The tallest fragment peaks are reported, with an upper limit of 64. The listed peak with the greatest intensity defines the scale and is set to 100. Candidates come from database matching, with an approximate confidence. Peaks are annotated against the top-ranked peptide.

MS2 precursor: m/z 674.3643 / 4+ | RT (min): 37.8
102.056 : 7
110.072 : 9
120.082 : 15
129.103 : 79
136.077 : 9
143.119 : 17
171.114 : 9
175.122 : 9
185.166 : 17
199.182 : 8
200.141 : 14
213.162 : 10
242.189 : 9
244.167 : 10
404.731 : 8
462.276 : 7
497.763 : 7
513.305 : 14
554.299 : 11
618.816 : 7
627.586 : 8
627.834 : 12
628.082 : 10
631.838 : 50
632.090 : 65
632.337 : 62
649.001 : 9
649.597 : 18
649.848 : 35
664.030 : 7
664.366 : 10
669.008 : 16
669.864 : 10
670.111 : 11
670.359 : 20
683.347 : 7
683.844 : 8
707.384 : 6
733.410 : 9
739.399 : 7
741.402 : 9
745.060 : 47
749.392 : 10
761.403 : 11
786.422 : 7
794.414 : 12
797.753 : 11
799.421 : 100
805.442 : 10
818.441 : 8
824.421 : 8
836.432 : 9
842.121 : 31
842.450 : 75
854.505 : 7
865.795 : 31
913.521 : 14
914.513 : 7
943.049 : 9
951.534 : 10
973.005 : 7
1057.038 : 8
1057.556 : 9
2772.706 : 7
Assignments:
y20+++ 799.421
b14-NH3++ 842.450
y21++++ isotope 632.090
y21++++ 2nd isotope 632.337
y21++++ 631.838
y19+++ 745.060
y22++++ isotope 649.848
y22+++ 865.795
y21+++ 842.121
precursor-NH3++++ isotope 670.359
y22++++ 649.597
a2 143.119
b8-H2O 913.521
b13++ 794.414
precursor-NH3++++ 670.111
y10++ 554.299
precursor-H2O++++ 669.864
y17+++ isotope 664.366
b2 171.114
Imm-Y 136.077
y1 175.122
b7 818.441
y7++ 404.731
y12++ isotope 683.844
y9++ 497.763
Imm-E 102.056
b8-NH3 914.513
y17+++ 664.030
y12++ 683.347
y11++ 618.816
b4 462.276
Matches:
* VAKYNELLRIEEELGESAVYRGR, probability 0.99
Intensity explained: 64%
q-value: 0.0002
Protein: Enolase (eno, A0A8S0W6A8)
Protein's organism: Acididesulfobacillus acetoxydans
Neutral mass: 2693.428 Da

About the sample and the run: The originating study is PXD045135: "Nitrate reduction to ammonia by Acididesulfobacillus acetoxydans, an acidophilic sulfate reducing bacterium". Taxon: Acididesulfobacillus acetoxydans. Acididesulfobacillus acetoxydans, an acidophilic sulfate reducer, was grown with nitrate or sulfate as electron acceptor to find enzymes of dissimilatory nitrate reduction to ammonium. Comparative proteomics of four biological replicates per condition was performed. Experimental condition: strain: DSM 29876; material: cells; medium: anoxic basal medium with glycerol and yeast extract; time: mid-exponential phase; treatment: sulfate as electron acceptor (20 mM sulfate). Protease: trypsin. Note that the data were acquired on Orbitrap Exploris 480 with HCD fragmentation.